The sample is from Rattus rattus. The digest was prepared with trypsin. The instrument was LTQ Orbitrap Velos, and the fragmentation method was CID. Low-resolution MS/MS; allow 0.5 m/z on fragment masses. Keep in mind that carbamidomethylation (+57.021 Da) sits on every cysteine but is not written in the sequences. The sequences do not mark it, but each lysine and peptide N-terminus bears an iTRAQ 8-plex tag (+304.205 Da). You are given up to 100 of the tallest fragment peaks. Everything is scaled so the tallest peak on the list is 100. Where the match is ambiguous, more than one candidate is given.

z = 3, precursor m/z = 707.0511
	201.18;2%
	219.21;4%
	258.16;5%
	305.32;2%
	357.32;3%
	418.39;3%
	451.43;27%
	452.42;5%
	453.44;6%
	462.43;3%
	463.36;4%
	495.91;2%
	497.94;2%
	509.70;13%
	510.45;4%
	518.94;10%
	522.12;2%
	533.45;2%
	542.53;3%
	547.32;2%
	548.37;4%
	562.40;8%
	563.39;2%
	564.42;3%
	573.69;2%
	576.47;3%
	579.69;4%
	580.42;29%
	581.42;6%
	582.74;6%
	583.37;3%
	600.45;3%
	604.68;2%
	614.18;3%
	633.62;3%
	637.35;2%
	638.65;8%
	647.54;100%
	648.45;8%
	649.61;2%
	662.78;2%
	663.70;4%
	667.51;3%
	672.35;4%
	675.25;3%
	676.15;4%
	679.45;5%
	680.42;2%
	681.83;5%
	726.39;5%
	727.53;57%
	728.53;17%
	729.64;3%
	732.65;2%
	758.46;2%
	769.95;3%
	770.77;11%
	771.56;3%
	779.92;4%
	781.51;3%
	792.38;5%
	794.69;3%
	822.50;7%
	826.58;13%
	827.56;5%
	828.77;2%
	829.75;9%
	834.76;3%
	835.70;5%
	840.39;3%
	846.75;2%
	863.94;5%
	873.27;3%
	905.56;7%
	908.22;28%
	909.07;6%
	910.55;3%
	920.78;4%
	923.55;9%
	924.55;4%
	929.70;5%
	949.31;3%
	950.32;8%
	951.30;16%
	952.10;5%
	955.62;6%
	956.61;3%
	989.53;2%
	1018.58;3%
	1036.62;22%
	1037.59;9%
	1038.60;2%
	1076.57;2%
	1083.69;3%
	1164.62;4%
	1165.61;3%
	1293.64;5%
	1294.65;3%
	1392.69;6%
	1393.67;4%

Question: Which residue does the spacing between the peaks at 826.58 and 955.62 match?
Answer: The gap equals 129.04 and corresponds to glutamate (E), which has a residue mass of 129.04.

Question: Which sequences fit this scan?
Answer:
1. SATEETLQEVFEK (99%)

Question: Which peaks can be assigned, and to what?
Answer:
451.43	y1 +K
580.42	y2 +E
727.53	y3 +F
826.58	y4 +V
955.62	y5 +E
1083.69	y6 +Q
542.53	y6++
463.36	b2 +SA
564.42	b3 +T
822.50	b5 +EE
923.55	b6 +T
1036.62	b7 +L
518.94	b7++
1164.62	b8 +Q
1293.64	b9 +E
647.54	b9++
1392.69	b10 +V
770.77	b11++ +F
562.40	y2-H2O
905.56	b6-H2O
1018.58	b7-H2O
509.70	b7-H2O++
452.42	y1 isotope
581.42	y2 isotope
728.53	y3 isotope
827.56	y4 isotope
924.55	b6 isotope
956.61	y5 isotope
1037.59	b7 isotope
1165.61	b8 isotope
1294.65	b9 isotope
1393.67	b10 isotope